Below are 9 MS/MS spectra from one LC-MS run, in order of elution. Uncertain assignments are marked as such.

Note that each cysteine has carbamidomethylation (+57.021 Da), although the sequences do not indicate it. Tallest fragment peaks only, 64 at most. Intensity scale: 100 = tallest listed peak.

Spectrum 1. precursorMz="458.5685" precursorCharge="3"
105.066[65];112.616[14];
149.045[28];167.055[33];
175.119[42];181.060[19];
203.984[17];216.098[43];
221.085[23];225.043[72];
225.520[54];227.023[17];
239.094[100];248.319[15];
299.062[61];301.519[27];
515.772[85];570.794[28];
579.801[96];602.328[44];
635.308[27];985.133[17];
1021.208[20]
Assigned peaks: y1 = 175.119, b2 = 216.098, y10^2 = 515.772, y11-H2O^2 = 570.794, y11^2 = 579.801, y6 = 602.328, y12-NH3^2 = 635.308
Call: SQQGTNRPSGSVR - 0.90
Mods: none; Chemical formula: C53H92N22O21; Precursor error: +2.1 ppm; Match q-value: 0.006; Precursor neutral mass: 1372.684 Da

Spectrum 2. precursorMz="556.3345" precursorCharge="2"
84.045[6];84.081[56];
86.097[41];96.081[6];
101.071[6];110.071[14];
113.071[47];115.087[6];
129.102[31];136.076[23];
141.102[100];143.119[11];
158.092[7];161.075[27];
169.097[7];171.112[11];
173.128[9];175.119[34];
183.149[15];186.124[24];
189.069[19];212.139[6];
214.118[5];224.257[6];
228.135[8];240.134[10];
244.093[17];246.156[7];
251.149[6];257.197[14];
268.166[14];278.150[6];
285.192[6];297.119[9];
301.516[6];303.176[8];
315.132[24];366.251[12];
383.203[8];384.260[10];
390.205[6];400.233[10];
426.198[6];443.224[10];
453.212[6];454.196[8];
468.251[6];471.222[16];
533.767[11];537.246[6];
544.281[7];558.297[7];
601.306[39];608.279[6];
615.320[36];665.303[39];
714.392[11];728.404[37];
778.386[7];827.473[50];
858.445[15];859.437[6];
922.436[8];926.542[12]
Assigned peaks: imm(Q-NH3) = 84.045, imm(K-NH3) = 84.081, imm(L/I) = 86.097, imm(Q) = 101.071, y1-NH3 = 158.092, y1 = 175.119, y2 = 303.176, y3-NH3 = 383.203, y3 = 400.233
Call: KITVNGVPQR - 0.30; or IAVVTGPNLAR at M+1 - 0.25; or none of these - 0.45
Different peptides fit this precursor.
Precursor neutral mass: 1110.654 Da
Another precursor seems to contribute: GMGSLGAM[+15.9949]QSR (2+, m/z 555.76): b2 = 189.069, y4 = 537.246, y5 = 608.279, y6 = 665.303, y7 = 778.386, y9 = 922.436

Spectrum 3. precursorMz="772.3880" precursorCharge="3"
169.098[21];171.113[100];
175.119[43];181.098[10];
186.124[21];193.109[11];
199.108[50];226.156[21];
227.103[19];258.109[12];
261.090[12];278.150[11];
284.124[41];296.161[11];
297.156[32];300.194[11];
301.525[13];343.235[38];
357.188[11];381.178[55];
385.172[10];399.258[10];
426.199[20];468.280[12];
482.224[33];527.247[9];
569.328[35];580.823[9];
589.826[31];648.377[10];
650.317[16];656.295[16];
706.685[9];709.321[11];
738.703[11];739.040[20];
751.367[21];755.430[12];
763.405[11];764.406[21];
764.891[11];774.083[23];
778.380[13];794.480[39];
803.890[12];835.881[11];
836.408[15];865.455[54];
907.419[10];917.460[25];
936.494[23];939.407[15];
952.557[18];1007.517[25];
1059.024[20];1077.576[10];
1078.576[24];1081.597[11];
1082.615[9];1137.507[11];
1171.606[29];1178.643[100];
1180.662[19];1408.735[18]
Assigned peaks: no ion series assigned
Call: unidentified
Precursor neutral mass: 2314.142 Da

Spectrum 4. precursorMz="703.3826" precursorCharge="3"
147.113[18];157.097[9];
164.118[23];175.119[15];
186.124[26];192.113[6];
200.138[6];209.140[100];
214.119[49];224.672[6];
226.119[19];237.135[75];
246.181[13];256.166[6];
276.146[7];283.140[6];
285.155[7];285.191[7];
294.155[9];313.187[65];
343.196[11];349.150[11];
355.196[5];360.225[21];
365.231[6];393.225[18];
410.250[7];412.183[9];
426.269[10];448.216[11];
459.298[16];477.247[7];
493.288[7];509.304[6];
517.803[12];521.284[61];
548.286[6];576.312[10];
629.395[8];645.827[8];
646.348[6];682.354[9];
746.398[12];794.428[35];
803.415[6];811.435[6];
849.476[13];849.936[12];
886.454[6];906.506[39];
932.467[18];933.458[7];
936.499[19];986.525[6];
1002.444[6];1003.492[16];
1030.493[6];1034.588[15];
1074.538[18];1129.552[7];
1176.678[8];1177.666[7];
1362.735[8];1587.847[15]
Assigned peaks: no ion series assigned
Call: unidentified
Precursor neutral mass: 2107.126 Da

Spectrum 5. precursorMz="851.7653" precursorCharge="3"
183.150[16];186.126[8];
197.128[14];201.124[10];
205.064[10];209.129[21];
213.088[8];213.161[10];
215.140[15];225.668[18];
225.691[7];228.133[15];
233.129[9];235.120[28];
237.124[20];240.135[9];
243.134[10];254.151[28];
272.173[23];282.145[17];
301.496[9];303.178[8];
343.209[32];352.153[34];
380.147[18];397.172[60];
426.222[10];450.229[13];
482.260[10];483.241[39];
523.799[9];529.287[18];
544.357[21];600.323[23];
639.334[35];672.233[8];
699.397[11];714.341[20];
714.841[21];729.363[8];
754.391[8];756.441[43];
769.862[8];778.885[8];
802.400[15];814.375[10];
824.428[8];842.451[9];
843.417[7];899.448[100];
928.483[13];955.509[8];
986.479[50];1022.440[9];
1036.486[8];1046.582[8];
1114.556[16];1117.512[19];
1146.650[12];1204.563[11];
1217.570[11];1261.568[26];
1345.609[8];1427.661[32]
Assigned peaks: b4-NH3^2 = 197.128, y4 = 426.222, y9^2 = 450.229, y5 = 483.241, b10^2 = 523.799, y7 = 639.334, y8 = 802.400, y9 = 899.448, y10 = 986.479, b10 = 1046.582, y11 = 1117.512, y12 = 1204.563, y13 = 1261.568
Call: ALKPHLLGSEVM[+15.9949]GSMSPYGVGGGHR - 0.90
Mods: oxidation on M12; Chemical formula: C110H177N33O33S2; Precursor error: +4.4 ppm; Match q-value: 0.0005; Precursor neutral mass: 2552.274 Da

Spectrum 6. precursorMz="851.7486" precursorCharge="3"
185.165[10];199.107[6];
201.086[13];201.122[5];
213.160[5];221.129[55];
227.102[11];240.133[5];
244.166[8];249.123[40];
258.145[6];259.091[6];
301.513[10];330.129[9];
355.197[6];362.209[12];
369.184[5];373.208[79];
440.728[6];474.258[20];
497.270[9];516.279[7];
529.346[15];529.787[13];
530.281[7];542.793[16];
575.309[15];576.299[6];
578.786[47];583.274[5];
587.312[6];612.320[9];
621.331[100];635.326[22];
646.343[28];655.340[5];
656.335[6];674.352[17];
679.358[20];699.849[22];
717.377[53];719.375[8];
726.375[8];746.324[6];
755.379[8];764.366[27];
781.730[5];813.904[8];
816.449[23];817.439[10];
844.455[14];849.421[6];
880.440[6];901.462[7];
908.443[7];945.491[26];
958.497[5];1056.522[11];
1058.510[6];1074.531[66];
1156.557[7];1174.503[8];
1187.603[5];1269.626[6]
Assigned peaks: no ion series assigned
Call: no confident match
Precursor neutral mass: 2552.224 Da

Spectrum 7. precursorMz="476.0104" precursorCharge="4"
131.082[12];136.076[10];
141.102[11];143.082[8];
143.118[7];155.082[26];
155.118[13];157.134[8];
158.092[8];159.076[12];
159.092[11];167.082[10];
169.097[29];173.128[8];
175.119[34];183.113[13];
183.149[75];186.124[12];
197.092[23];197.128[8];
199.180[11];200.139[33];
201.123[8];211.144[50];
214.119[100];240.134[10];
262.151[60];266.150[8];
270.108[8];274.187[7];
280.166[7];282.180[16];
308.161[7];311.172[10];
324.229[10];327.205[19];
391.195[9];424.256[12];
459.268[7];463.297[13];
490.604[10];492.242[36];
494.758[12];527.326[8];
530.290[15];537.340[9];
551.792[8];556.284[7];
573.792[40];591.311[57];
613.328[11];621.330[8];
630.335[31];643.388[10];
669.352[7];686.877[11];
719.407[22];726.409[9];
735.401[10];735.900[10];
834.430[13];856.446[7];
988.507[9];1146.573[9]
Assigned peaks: no ion series assigned
Call: none found
Precursor neutral mass: 1900.012 Da

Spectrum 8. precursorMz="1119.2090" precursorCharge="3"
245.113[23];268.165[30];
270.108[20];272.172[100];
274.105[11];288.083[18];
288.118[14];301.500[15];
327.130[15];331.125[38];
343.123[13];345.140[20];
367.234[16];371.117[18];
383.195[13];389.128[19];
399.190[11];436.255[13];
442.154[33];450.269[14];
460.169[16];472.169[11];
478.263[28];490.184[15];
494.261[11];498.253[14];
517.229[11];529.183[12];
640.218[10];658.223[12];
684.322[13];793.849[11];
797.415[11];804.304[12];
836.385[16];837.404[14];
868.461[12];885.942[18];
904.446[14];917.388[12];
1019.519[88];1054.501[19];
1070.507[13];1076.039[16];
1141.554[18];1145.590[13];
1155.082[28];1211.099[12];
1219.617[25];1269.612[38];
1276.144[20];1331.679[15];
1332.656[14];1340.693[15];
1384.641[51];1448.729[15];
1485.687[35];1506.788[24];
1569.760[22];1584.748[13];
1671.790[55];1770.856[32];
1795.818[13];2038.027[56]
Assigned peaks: no ion series assigned
Call: not identified
Precursor neutral mass: 3354.605 Da

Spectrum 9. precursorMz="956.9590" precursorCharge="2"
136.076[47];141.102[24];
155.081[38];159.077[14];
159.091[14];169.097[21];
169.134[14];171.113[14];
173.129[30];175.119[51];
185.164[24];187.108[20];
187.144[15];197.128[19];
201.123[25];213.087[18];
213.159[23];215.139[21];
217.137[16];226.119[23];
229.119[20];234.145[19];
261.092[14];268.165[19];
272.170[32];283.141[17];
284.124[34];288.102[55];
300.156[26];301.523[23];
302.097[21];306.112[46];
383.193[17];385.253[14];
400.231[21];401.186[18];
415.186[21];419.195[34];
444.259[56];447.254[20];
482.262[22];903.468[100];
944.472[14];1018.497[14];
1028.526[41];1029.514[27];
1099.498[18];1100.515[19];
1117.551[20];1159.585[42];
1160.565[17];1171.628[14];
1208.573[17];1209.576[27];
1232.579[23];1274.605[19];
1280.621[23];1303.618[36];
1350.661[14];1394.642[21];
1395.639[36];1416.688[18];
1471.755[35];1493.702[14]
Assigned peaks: no ion series assigned
Call: unknown
Precursor neutral mass: 1911.903 Da

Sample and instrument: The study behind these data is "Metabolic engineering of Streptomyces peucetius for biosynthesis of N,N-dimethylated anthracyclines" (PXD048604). Species: Streptomyces peucetius subsp. caesius. Protein cleavage by trypsin. Run on Q Exactive HF, fragmented with HCD.